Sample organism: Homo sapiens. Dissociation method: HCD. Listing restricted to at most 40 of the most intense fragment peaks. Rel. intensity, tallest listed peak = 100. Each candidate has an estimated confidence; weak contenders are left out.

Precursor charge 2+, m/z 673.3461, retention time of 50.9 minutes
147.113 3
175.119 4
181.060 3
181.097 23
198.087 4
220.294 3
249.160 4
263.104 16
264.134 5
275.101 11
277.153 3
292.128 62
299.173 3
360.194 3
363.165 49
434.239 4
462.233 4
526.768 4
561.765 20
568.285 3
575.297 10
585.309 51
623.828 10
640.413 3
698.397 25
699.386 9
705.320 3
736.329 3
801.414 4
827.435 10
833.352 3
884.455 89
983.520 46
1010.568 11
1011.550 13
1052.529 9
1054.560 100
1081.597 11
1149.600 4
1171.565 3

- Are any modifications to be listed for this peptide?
  Modifications to report: none.

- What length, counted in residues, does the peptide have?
  The peptide is 12 residues long.

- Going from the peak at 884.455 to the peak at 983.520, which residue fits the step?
  They sit 99.065 apart, and that matches valine (V) (residue mass 99.068).

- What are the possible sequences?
  YQAVGELPQANR, firm, 99%

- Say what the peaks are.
  y1 at 175.119, y3 at 360.194, y5 at 585.309, y6 at 698.397, y7 at 827.435, y8 at 884.455, y9 at 983.520, y10 at 1054.560, b2 at 292.128, b3 at 363.165, b4 at 462.233, b11 at 1171.565, y5-NH3 at 568.285, b2-NH3 at 275.101, a2 at 264.134, a4 at 434.239

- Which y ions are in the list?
  y1, y3, y5, y6, y7, y8, y9 and y10.

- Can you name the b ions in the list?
  b2, b3, b4 and b11.

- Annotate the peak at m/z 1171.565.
  m/z: 1171.565 | Ion: b11 | Description: the first 11 residues (YQAVGELPQAN), charge 1+

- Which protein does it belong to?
  Rac GTPase-activating protein 1 (RACGAP1, Q9H0H5), residues 459 to 470.